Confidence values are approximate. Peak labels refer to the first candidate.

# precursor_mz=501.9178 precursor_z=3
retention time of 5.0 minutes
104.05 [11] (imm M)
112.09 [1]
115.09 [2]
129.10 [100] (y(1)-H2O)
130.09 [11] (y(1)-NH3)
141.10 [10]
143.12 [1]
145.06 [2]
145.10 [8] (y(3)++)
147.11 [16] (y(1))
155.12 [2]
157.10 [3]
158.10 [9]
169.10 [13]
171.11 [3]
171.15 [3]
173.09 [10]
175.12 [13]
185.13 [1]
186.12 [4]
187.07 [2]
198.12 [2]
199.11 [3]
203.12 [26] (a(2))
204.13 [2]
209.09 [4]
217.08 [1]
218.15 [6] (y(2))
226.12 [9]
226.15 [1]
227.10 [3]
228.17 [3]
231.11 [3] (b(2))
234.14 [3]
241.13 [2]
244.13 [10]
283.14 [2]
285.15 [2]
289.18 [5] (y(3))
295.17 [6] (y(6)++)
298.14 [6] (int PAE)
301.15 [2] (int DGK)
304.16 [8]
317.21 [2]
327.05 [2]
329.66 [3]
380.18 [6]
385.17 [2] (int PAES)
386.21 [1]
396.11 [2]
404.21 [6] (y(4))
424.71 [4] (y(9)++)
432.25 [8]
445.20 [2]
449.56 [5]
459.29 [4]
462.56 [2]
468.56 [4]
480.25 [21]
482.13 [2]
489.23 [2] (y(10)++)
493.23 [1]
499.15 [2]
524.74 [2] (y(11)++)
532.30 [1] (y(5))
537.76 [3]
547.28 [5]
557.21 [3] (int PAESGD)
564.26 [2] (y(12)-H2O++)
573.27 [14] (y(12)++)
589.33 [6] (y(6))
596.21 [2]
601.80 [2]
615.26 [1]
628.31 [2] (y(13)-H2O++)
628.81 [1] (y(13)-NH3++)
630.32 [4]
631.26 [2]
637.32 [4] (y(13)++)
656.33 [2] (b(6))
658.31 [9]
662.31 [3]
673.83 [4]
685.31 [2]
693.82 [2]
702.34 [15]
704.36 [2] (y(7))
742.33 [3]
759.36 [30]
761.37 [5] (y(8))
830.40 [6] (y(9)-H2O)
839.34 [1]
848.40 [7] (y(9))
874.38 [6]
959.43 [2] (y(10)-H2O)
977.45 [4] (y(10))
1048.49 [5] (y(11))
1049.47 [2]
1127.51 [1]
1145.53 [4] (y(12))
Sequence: MVKPAESGDGKDAAK
Probability correct: 0.99
Chemical formula: C62H106N18O23S
Intensity explained: 49%
Protein match: ATP-dependent Clp protease proteolytic subunit (clpP, A0A0K2G6Z7)
Precursor neutral mass: 1502.732 Da
Order not shown by the fragments: M1-V2

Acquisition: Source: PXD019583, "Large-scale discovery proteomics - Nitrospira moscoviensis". Species sampled: Nitrospira moscoviensis. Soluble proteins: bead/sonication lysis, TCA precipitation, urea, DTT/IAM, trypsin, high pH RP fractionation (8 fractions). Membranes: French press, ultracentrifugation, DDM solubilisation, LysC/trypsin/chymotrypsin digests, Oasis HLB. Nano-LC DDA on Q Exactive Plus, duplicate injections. Conditions of this sample: run type: fraction series; strain: M-1; genome: NZ_CP011801.1; material: cells; medium: NOB mineral salts medium with nitrite; setting: membrane bioreactor, steady state; extract: soluble protein fraction, high pH reversed-phase fractionated; fraction: high pH fraction 1. The peptides result from digestion with trypsin.